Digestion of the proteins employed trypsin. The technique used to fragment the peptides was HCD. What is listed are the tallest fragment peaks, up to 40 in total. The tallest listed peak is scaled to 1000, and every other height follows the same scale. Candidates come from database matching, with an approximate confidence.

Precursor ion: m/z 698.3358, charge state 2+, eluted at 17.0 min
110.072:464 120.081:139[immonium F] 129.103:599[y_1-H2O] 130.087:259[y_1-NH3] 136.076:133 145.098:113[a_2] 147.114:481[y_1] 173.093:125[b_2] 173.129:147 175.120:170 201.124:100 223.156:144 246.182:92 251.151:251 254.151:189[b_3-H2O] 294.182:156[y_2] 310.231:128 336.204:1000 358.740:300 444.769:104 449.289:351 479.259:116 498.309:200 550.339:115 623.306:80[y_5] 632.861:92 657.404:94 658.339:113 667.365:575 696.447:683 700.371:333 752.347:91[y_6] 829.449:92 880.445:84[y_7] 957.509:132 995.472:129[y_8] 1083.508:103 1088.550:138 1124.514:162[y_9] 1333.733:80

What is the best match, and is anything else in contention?
ATVEDKEAEEFK (very strong)

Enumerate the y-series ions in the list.
y1, y2, y5, y6, y7, y8 and y9.

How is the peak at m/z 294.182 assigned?
The ion y_2 accounts for m/z 294.182: the last 2 residues (FK), charge 1+.

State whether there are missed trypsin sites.
1 missed, following K6.